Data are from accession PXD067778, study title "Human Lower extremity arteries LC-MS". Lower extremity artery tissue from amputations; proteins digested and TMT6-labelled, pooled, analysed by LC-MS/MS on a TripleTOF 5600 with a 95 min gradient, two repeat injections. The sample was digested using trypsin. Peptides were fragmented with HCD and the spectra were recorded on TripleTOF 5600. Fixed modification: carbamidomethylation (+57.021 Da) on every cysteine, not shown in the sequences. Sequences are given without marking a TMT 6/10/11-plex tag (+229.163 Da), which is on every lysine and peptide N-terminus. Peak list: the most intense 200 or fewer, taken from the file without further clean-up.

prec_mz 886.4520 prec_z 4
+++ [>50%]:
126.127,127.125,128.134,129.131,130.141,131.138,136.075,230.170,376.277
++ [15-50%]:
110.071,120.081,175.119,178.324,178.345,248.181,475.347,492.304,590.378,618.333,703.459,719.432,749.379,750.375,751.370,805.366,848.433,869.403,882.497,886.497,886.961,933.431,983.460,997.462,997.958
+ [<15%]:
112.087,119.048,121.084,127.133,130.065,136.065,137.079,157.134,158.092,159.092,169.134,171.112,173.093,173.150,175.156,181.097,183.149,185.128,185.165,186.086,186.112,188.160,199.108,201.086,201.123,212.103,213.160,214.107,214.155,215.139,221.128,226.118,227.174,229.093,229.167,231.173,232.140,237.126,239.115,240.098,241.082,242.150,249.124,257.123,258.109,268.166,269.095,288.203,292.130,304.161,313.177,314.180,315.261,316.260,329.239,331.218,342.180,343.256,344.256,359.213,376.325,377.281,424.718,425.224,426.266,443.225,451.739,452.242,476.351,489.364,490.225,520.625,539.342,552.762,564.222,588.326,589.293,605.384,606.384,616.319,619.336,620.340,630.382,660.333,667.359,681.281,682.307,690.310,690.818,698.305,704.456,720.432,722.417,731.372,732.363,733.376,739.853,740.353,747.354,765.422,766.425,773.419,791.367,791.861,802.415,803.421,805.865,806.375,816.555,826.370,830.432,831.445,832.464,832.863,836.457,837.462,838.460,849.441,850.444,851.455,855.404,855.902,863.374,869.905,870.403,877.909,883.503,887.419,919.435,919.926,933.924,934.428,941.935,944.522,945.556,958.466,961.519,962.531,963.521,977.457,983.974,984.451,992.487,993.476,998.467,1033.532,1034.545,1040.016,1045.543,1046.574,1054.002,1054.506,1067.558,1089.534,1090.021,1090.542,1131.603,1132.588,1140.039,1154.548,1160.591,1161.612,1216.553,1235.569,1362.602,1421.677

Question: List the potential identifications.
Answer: EQEMTEMRDVMQQQLAEYQELLDVK (90%)

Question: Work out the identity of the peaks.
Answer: 230.170 cleaved tag | 130.141 reporter ion | 126.127 reporter ion | 131.138 reporter ion | 127.125 reporter ion | 129.131 reporter ion | 376.277 y1 | 128.134 reporter ion | 136.075 Imm-Y | 475.347 y2 | 997.958 b14^2 M+1 | 590.378 y3 | 997.462 b14^2 | 869.403 b12^2 | 703.459 y4 | 805.366 b11^2 | 933.431 b13^2 | 231.173 cleaved tag M+1 | 1054.002 b15^2 | 739.853 b10^2 | 1054.506 b15^2 M+1 | 690.310 b9^2 | 998.467 b14^2 M+2 | 616.319 b3 | 869.905 b12^2 M+1 | 359.213 b1 | 690.818 b9^2 M+1 | 747.354 b4 | 377.281 y1 M+1 | 331.218 a1 | 740.353 b10^2 M+1 | 805.865 b11^2 M+1 | 816.555 y5 | 1089.534 b16^2 | 1131.603 y17-NH3^2 | 977.457 b6 | 588.326 a3 | 1362.602 b9-NH3 | 1235.569 b18^2 | 137.079 Imm-Y M+1 | 870.403 b12^2 M+2 | 704.456 y4 M+1 | 766.425 y11-H2O^2 | 127.133 reporter ion | 112.087 Imm-R-NH3 | 476.351 y2 M+1
Probably mixed in: TASEMVLADDNFSTIVAAVEEGR, charge 3, m/z 885.44; its peaks: 175.119 y1 | 232.140 y2 | 618.333 b4 | 660.333 y6 | 731.372 y7 | 749.379 b5